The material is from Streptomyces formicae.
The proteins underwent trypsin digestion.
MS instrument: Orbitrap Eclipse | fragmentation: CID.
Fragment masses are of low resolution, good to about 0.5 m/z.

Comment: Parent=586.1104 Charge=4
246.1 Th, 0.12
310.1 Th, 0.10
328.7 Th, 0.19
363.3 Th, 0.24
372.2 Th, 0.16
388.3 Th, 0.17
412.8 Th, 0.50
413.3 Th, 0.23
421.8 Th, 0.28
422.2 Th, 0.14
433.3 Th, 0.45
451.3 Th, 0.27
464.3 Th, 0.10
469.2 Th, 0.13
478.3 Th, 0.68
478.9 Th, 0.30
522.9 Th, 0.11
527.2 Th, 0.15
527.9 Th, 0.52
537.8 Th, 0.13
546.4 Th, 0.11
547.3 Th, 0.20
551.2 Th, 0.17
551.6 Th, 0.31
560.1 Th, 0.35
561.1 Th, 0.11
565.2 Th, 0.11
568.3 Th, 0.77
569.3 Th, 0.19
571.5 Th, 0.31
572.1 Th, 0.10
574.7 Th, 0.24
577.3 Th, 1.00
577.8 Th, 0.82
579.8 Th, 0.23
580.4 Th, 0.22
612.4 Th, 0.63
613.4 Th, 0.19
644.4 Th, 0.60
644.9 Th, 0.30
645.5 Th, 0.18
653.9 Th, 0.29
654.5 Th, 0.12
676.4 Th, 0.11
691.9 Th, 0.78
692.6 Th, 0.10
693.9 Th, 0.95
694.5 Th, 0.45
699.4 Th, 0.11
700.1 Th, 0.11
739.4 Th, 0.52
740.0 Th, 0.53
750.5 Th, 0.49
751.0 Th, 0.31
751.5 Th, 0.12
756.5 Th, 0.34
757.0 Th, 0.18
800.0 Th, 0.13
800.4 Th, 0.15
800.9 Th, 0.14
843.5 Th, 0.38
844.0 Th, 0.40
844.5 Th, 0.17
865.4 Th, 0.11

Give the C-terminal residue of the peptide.
Arginine (R)

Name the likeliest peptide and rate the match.
[TMTpro]-HTLSVLVENK[TMTpro]PGVLAR
How sure: 99%

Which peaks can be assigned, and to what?
693.9 -> y10^2+ | 478.3 -> b6^2+ | 612.4 -> y6 | 644.4 -> y9^2+ | 750.5 -> y11^2+ | 844.0 -> y13^2+ | 421.8 -> b5^2+ | 579.8 -> y8^2+ | 613.4 -> y6 isotope | 328.7 -> b3^2+ | 372.2 -> b4^2+ | 800.0 -> y12^2+ | 246.1 -> y2 | 865.4 -> b10^2+